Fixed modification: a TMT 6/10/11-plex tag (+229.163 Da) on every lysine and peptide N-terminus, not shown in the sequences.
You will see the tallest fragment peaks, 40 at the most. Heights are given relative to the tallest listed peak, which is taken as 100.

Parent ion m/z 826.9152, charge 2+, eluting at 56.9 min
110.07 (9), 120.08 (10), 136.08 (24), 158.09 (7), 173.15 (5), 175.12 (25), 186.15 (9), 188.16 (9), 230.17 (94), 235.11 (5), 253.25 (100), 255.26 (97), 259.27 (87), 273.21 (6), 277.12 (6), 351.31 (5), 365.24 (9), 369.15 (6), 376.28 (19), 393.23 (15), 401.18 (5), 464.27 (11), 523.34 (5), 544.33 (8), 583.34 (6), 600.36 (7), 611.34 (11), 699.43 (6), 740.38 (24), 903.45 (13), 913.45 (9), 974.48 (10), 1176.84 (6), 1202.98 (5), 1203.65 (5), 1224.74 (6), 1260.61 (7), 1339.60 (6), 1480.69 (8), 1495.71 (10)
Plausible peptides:
1. YAFEYAYLNNR (0.99)
Mass error: -2.4 ppm
Share of listed intensity explained: 38%
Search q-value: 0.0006
Observed mass: 1651.816 Da
Labelled peaks: 230.17 (cleaved tag) | 175.12 (y1) | 740.38 (b4) | 136.08 (imm Y) | 393.23 (b1) | 903.45 (b5) | 464.27 (b2) | 611.34 (b3) | 974.48 (b6) | 120.08 (imm F) | 365.24 (a1) | 913.45 (y7) | 1260.61 (y10) | 158.09 (y1-NH3) | 583.34 (a3)

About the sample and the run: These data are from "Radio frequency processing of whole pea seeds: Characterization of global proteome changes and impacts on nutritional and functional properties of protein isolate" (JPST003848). Sample origin: Lathyrus oleraceus subsp. oleraceus. The sample: material: seed protein isolate. Proteolytic enzyme: trypsin. What were the spectra measured on? Q Exactive.